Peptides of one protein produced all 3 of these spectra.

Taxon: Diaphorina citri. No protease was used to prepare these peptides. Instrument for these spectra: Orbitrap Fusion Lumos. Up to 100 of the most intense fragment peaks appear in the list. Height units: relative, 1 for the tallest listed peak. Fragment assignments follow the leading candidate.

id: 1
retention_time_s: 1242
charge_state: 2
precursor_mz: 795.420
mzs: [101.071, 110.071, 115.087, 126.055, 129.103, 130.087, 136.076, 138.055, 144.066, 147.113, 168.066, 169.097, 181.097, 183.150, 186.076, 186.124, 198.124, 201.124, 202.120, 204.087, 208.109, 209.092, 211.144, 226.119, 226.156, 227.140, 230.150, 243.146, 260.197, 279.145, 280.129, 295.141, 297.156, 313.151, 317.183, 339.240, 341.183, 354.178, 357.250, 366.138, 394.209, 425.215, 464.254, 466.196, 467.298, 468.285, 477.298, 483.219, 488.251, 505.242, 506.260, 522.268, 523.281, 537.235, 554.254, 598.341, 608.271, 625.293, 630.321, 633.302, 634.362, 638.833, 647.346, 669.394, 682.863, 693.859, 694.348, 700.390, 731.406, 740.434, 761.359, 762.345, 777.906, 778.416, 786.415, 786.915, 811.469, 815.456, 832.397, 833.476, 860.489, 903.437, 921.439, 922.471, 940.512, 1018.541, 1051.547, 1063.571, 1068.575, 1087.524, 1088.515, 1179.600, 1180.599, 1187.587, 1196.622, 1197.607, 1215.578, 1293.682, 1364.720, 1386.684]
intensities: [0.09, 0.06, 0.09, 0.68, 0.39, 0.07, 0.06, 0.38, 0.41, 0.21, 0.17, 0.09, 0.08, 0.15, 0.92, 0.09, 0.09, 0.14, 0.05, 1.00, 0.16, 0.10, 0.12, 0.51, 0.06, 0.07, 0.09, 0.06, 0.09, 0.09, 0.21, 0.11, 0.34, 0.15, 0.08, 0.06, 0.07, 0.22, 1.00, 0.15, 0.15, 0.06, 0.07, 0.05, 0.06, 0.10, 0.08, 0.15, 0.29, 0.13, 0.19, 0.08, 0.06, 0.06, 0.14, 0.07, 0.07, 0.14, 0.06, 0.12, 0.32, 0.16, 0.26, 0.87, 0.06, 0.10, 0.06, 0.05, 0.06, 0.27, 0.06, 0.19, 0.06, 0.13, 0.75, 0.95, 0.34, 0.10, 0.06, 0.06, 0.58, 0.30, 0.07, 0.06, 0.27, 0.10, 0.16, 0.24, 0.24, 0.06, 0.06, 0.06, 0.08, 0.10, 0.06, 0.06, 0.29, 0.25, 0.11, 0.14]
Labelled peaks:
* 147.113 = y1
* 260.197 = y2
* 357.250 = y3
* 669.394 = y6
* 740.434 = y7
* 811.469 = y8
* 940.512 = y9
* 1068.575 = y10
* 1196.622 = y11
* 1293.682 = y12
* 647.346 = y12^2
* 1364.720 = y13
* 682.863 = y13^2
* 226.119 = b2
* 297.156 = b3
* 394.209 = b4
* 522.268 = b5
* 921.439 = b9
* 129.103 = y1-18
* 130.087 = y1-17
* 339.240 = y3-18
* 467.298 = y4-18
* 468.285 = y4-17
* 1051.547 = y10-17
* 1179.600 = y11-17
* 638.833 = y12-17^2
* 208.109 = b2-18
* 209.092 = b2-17
* 279.145 = b3-18
* 280.129 = b3-17
* 505.242 = b5-17
* 633.302 = b6-17
* 761.359 = b7-18
* 762.345 = b7-17
* 832.397 = b8-18
* 903.437 = b9-18
* 1087.524 = b11-18
* 1215.578 = b12-18
* 101.071 = a1
* 198.124 = a2
* 786.415 = precursor-18^2
* 169.097 = PA internal
* 183.150 = PL-28 internal
* 211.144 = PL internal
* 295.141 = PSQ-18 internal
* 313.151 = PSQ internal
* 354.178 = PQQ internal
* 425.215 = APQQ internal
* 483.219 = PQQE internal
* 554.254 = PQQEA internal
* 625.293 = PQQEAA internal
* 786.915 = precursor-18^2 isotope
* 1180.599 = y11-17 isotope
Suggested sequence: QPAPQQEAAPSQPLK - confident, 99%

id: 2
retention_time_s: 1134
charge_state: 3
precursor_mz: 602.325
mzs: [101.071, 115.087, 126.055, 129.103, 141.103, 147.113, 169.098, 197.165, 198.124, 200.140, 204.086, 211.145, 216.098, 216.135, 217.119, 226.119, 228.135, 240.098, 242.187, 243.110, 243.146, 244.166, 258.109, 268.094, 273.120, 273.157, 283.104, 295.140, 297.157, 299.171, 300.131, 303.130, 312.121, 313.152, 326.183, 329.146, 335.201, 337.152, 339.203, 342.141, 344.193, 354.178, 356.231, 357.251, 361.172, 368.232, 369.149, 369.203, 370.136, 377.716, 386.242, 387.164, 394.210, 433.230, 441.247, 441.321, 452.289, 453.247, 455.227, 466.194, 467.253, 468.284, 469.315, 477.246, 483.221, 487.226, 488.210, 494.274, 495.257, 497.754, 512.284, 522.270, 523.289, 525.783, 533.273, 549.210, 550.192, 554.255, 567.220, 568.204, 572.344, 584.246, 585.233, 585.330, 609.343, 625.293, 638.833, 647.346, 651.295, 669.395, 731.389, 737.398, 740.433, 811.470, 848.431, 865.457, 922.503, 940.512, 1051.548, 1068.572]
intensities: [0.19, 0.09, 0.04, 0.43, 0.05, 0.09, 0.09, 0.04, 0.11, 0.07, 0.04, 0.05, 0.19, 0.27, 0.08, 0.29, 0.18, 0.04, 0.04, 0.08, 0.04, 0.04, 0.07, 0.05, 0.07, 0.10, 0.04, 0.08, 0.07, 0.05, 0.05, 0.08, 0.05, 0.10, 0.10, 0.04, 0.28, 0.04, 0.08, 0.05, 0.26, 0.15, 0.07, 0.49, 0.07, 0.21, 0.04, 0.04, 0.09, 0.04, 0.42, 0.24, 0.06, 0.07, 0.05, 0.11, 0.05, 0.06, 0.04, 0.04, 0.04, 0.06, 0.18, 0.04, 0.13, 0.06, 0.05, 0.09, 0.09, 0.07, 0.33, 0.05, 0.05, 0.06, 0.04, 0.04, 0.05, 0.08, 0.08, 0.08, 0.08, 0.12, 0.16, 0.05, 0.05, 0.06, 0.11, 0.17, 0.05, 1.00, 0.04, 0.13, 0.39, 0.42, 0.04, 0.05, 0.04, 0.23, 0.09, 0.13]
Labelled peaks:
* 147.113 = y1
* 357.251 = y3
* 572.344 = y5
* 669.395 = y6
* 335.201 = y6^2
* 740.433 = y7
* 811.470 = y8
* 940.512 = y9
* 1068.572 = y10
* 647.346 = y12^2
* 731.389 = y14^2
* 216.135 = b2
* 344.193 = b3
* 441.247 = b4
* 512.284 = b5
* 609.343 = b6
* 737.398 = b7
* 369.203 = b7^2
* 865.457 = b8
* 433.230 = b8^2
* 497.754 = b9^2
* 533.273 = b10^2
* 129.103 = y1-18
* 242.187 = y2-18
* 468.284 = y4-17
* 922.503 = y9-18
* 1051.548 = y10-17
* 525.783 = y10-18^2
* 638.833 = y12-17^2
* 198.124 = b2-18
* 326.183 = b3-18
* 494.274 = b5-18
* 495.257 = b5-17
* 848.431 = b8-17
* 141.103 = PA-28 internal
* 169.098 = PA internal
* 211.145 = PL internal
* 216.098 = SQ internal
* 226.119 = QP internal
* 240.098 = QE-18 internal
* 258.109 = QE internal
* 295.140 = PSQ-18 internal
* 297.157 = QPA internal
* 313.152 = PSQ internal
* 329.146 = QEA internal
* 339.203 = QPL internal
* 354.178 = PQQ internal
* 394.210 = QPAP internal
* 483.221 = PQQE internal
* 522.270 = PAPQQ internal
* 523.289 = PSQPL internal
* 554.255 = PQQEA internal
* 625.293 = PQQEAA internal
* 101.071 = imm(Q)
Suggested sequence: SKQPAPQQEAAPSQPLK - confident, 99%

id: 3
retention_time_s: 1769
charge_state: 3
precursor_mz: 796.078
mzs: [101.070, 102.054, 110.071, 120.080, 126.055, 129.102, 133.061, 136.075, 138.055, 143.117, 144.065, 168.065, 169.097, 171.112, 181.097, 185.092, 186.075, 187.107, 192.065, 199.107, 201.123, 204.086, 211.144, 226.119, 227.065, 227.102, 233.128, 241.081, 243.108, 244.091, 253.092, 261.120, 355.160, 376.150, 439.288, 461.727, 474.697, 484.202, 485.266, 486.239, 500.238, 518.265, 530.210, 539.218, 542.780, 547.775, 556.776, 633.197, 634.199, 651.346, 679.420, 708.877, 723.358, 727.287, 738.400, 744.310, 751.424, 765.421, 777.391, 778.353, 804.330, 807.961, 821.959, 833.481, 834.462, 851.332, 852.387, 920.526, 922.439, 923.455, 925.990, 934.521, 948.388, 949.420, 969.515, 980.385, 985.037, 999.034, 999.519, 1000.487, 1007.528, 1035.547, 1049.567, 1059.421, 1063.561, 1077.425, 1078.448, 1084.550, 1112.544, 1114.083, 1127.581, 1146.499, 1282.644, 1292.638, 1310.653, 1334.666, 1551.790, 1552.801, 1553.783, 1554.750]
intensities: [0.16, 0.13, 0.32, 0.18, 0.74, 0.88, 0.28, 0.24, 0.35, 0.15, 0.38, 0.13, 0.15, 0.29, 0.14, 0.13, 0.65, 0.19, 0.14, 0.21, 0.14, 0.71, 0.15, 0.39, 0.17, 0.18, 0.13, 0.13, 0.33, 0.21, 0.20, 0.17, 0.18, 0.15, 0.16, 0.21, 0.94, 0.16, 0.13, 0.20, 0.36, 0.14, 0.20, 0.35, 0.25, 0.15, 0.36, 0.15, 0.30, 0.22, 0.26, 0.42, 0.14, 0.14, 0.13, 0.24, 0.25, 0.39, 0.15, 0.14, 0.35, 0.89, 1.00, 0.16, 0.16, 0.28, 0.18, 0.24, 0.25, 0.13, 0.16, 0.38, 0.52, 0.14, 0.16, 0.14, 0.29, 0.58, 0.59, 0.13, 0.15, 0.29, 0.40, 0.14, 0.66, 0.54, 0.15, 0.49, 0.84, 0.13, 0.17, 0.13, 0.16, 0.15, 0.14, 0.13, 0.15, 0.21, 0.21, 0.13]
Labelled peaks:
* 133.061 = y1
* 261.120 = y2
* 744.310 = y6
* 185.092 = b2
* 922.439 = b8
* 461.727 = b8^2
* 1035.547 = b9
* 518.265 = b9^2
* 708.877 = b12^2
* 765.421 = b13^2
* 821.959 = b14^2
* 934.521 = b16^2
* 999.034 = b17^2
* 1063.561 = b18^2
* 1127.581 = b19^2
* 243.108 = y2-18
* 244.091 = y2-17
* 727.287 = y6-17
* 1334.666 = y11-17
* 925.990 = b16-17^2
* 355.160 = PQE internal
* 484.202 = PQEE internal
* 101.070 = imm(Q)
* 102.054 = imm(E)
Suggested sequence: SPNRPQQNIPQRLLPQEEQN - confident, 99%

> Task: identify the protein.
Protein obstructor-E (LOC103506532, A0A1S3CWB5).

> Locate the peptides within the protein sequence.
SKQPAPQQEAAPSQPLK (256-272), QPAPQQEAAPSQPLK (258-272), SPNRPQQNIPQRLLPQEEQN (282-301).

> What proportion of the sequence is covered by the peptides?
Coverage: 37 of 301 residues, 12%.